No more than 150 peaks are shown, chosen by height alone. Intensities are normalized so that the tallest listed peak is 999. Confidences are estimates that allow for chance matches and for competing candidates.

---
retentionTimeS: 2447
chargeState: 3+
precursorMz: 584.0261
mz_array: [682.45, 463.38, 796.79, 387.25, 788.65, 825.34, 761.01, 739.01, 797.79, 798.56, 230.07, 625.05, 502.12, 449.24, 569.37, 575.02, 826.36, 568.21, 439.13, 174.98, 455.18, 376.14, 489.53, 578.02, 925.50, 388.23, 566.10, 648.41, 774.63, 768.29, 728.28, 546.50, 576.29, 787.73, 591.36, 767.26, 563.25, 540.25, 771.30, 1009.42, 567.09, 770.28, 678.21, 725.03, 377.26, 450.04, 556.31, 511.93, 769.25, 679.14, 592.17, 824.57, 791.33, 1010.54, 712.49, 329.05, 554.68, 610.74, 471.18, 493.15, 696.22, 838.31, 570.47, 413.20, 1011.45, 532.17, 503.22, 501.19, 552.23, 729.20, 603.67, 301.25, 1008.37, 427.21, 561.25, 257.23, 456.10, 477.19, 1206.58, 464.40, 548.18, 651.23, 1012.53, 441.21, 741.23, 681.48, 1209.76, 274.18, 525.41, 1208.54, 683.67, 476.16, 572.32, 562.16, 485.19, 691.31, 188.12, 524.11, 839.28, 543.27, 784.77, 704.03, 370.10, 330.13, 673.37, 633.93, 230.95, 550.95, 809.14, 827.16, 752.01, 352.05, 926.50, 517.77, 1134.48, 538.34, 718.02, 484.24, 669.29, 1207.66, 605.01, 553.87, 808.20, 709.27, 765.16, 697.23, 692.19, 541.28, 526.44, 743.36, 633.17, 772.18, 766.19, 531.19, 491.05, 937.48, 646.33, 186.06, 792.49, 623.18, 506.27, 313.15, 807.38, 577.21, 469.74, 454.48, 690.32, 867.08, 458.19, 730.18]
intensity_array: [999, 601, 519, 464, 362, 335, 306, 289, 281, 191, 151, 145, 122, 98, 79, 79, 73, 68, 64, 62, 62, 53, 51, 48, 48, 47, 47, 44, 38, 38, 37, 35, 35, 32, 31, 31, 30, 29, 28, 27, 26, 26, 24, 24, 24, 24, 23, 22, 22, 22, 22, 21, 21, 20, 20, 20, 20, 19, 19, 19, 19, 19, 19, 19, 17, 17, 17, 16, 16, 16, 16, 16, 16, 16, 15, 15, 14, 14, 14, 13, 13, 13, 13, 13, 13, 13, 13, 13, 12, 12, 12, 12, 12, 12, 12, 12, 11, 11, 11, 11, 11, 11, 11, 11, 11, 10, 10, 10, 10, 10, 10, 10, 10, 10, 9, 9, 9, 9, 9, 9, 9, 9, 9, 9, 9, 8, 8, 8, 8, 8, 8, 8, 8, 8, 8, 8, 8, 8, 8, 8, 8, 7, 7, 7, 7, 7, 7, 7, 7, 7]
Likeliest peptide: [TMT6plex]-PQLK[TMT6plex]PPEDIVR (prob. 99%)
Mass error: +0.6 ppm | Bonds covered: 9 of 10 | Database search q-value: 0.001 | Protein: Tight junction protein 1 (TJP1, Q07157) | Location: 1332-1342 | Protein's organism: Homo sapiens
Peak annotations: 174.98 y1; 387.25 y3; 388.23 y3 M+1; 455.18 b2; 456.10 b2 M+1; 463.38 b4^2; 502.12 y4; 503.22 y4 M+1; 511.93 b5^2; 540.25 a3; 568.21 b3; 625.05 b7^2; 648.41 y9^2; 682.45 b8^2; 712.49 y10^2; 728.28 y6; 729.20 y6 M+1; 739.01 b9^2; 788.65 b10^2; 825.34 y7; 826.36 y7 M+1; 925.50 b4; 926.50 b4 M+1

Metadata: Sample species: Homo sapiens. Experimental condition: material: cells (streptavidin-enriched proximity-labeled proteins); genotype: doxycycline-inducible AT1R-APEX overexpression; extract: biotin-streptavidin enrichment; method: TMT multiplexed labeling, Orbitrap. Proteins were cut into peptides with trypsin. How were the ions fragmented? By CID. Fragment m/z values are accurate only to about 0.5.